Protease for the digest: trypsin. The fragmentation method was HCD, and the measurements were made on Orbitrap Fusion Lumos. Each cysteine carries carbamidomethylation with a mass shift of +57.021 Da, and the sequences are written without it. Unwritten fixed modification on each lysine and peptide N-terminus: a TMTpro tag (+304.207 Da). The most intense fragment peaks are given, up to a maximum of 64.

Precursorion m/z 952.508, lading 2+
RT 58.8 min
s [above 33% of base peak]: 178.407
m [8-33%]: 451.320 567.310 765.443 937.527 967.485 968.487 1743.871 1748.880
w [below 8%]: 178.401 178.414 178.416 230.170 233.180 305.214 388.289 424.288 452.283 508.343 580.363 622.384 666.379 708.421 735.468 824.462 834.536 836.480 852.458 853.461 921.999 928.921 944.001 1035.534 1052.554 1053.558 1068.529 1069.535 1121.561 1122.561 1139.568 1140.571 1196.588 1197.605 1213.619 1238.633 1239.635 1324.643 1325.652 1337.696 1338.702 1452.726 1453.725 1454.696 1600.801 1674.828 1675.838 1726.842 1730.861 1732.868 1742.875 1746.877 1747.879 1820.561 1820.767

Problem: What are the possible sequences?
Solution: FN[Deamidated]VWDTAGQEK
Confidence: almost certain
Close rivals: n/a

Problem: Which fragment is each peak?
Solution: 305.214 tag ion | 424.288 a1 | 451.320 y1 | 452.283 b1 | 567.310 b2 | 580.363 y2 | 666.379 b3 | 708.421 y3 | 765.443 y4 | 824.462 a4 | 836.480 y5 | 852.458 b4 | 937.527 y6 | 944.001 p-NH3 2+ | 967.485 b5 | 968.487 b5 13C | 1035.534 y7-NH3 | 1052.554 y7 | 1053.558 y7 13C | 1068.529 b6 | 1121.561 b7-H2O | 1139.568 b7 | 1196.588 b8 | 1238.633 y8 | 1239.635 y8 13C | 1324.643 b9 | 1337.696 y9 | 1452.726 y10

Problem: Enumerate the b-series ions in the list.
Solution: b1, b2, b3, b4, b5, b6, b7, b8 and b9.